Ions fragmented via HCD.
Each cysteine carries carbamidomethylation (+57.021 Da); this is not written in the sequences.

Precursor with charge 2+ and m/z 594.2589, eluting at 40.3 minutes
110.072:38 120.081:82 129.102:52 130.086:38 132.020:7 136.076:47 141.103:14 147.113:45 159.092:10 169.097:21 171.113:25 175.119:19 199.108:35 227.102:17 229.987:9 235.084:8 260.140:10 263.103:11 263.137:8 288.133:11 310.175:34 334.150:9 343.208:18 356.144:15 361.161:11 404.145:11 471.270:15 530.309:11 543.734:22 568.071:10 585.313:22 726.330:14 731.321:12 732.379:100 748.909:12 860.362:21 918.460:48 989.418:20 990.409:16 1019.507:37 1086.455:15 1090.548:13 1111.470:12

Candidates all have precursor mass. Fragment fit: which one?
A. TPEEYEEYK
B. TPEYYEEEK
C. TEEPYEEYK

Which one? A, TPEEYEEYK.

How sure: 99%
Peak annotations: 129.102 (y1-H2O), 130.086 (y1-NH3), 136.076 (Y immonium), 147.113 (y1), 171.113 (a2), 199.108 (b2), 310.175 (y2), 356.144 (internal PEE), 543.734 (y8++), 731.321 (y5), 860.362 (y6), 989.418 (y7), 1086.455 (y8)